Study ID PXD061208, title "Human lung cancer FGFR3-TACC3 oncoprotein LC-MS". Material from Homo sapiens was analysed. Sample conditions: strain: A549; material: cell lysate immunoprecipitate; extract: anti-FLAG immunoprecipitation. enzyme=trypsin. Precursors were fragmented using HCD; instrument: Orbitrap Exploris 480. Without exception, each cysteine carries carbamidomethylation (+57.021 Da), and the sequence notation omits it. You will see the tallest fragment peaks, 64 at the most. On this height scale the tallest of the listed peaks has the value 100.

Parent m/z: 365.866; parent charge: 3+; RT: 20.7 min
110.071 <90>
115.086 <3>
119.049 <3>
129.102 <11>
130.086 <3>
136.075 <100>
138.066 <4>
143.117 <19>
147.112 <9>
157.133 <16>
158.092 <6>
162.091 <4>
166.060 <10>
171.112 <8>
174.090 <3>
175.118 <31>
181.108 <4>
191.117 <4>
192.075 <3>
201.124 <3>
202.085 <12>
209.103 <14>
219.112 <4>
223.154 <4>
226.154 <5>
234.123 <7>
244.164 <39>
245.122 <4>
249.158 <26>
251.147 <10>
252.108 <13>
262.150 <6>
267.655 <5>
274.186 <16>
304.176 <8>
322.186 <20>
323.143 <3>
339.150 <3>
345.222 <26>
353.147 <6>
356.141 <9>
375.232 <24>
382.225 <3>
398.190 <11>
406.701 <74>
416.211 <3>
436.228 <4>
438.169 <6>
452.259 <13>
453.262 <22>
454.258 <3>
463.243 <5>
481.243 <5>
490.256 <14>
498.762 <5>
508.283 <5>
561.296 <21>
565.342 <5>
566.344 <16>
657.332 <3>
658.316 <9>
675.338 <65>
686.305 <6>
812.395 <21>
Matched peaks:
mz,ion
175.12,y1+
262.15,y2+
375.23,y3+
490.26,y4+
561.30,y5+
675.34,y6+
812.40,y7+
406.70,y7++
463.24,y8++
498.76,y9++
171.11,b2+
158.09,y1-NH3+
245.12,y2-NH3+
657.33,y6-H2O+
658.32,y6-NH3+
398.19,y7-NH3++
143.12,a2+
201.12,int(LS)
223.15,int(IH-CO)
251.15,int(IH)
252.11,int(HN)
322.19,int(AIH)
323.14,int(HNA)
436.23,int(AIHN)
438.17,int(HNAD)
110.07,imm(H)
Putative peptide: VAIHNADLSR (confident)
Modified residues: none | Explained intensity: 52% | Bond coverage: 9 of 9 | From protein: Disks large homolog 5 (DLG5, Q8TDM6) | Order not shown by the fragments: none